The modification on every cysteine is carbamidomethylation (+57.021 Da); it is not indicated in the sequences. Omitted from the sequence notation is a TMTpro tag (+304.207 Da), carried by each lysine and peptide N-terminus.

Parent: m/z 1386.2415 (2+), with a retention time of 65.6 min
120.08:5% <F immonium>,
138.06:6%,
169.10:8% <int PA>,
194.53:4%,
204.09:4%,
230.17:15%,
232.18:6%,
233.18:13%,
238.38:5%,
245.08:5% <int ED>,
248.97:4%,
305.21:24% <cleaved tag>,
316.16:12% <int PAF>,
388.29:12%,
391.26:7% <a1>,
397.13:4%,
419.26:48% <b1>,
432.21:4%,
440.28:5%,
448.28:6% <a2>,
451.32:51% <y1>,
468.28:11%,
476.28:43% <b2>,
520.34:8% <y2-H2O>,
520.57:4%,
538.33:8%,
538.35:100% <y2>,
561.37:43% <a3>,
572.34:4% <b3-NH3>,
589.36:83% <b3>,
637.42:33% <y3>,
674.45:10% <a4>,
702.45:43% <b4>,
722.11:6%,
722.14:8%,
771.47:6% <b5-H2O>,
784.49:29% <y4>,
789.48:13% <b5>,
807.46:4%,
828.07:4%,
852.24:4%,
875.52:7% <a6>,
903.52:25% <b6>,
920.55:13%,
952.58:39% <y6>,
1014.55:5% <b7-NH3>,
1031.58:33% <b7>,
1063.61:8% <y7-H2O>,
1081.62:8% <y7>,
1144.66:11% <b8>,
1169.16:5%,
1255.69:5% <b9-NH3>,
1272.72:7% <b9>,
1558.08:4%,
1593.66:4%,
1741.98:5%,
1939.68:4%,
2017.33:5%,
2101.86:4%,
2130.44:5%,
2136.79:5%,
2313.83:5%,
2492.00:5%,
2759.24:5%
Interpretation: NGLLSNQLQSSEDEPAFVSK
Assignment confidence: 99%
Next best: none close
PTMs: only the fixed ones
Matched intensity: 78%
Backbone bonds with an ion: 15 of 19
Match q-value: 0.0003
From protein: A-type voltage-gated potassium channel KCND2 (Kcnd2, Q63881)
Location: 450-469
Taxon: Rattus norvegicus
Observed mass: 2770.468 Da
Residues whose order the peaks leave open: S10-D13, P15-A16

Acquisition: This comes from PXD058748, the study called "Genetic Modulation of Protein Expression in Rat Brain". The sample is from Rattus norvegicus. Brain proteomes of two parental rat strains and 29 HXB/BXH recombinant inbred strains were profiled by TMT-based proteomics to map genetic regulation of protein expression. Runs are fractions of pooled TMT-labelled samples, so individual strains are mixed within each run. Experimental condition: material: whole brain. Protease for the digest: trypsin. Instrument: Orbitrap Fusion (fragmentation by HCD).